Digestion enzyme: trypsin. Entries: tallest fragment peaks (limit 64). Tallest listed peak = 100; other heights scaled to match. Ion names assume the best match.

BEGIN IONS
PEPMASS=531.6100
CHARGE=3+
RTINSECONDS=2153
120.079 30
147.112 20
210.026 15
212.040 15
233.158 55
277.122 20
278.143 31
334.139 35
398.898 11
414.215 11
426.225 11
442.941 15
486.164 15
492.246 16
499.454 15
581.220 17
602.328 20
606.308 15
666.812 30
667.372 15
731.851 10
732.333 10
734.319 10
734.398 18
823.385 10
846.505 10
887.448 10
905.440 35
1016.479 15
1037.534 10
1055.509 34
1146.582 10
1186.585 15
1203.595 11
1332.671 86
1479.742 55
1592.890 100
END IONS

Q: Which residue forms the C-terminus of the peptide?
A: The residue is lysine (K).

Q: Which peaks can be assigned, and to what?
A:
y(1) +K	147.112
y(4) +VDM	492.246
y(6) +KN	734.398
y(8) +GN	905.440
y(10) +LQ	1146.582
y(11) +G	1203.595
y(12) +E	1332.671
y(13) +F	1479.742
y(8)-H2O	887.448
y(9)-NH3	1016.479
y(11)-NH3	1186.585
y(13)-NH3²⁺	731.851
int. FEG	334.139
Imm-F	120.079

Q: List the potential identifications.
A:
1) IFEGLQGNKNVDMK, probability 99%

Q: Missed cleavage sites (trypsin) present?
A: 1, C-terminal to K9.

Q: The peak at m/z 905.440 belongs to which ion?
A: m/z 905.440 is labelled y(8), which refers to the last 8 residues (GNKNVDMK), charge 1+.